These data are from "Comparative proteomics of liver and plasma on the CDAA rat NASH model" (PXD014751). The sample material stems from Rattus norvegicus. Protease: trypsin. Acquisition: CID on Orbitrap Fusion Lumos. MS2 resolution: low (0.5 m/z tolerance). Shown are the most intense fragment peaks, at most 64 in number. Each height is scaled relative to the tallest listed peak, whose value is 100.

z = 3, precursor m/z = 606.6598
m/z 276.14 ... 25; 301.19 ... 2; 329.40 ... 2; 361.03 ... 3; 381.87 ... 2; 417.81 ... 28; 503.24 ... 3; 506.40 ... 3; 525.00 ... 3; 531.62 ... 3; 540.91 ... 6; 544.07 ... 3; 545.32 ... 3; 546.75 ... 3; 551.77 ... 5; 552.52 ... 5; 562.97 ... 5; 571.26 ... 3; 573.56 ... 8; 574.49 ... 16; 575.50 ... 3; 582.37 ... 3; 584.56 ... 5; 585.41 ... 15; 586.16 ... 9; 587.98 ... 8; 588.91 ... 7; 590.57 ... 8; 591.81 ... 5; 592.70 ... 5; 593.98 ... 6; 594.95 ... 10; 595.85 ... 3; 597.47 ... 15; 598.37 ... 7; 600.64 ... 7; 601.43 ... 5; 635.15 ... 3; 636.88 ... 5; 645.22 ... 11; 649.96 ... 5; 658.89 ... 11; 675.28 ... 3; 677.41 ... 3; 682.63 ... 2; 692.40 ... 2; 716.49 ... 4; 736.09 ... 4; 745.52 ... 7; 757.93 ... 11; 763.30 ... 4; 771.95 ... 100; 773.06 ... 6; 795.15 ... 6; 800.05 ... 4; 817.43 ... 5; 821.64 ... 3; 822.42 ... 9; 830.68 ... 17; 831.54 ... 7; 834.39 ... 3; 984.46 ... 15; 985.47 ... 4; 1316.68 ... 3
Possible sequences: {"[+229.1629]-VFSRDPNGLTPETR": "secure, 99%"}
Mods: a TMT 6/10/11-plex tag on the N-terminus
Formula: C76[13C]4H129N22[15N]O25
Calculated monoisotopic mass: 1816.9635 Da
Precursor mass error: -3.2 ppm
Explained intensity: 46%
Backbone bonds with an ion: 6 of 13
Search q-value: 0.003
Protein match: Retinol-binding protein 4 (Rbp4, P04916)
Species: Rattus norvegicus
Precursor neutral mass: 1816.958 Da
Annotation:
- 276.14: y2
- 301.19: a1
- 329.40: b1
- 417.81: b5++
- 545.32: b3-H2O
- 551.77: b8++
- 586.16: y5-NH3
- 658.89: b10++
- 716.49: y6
- 745.52: y13++
- 771.95: b12++
- 817.43: b5-NH3
- 822.42: b13++
- 834.39: b5
- 984.46: y9
- 985.47: y9 isotope
- 1316.68: b10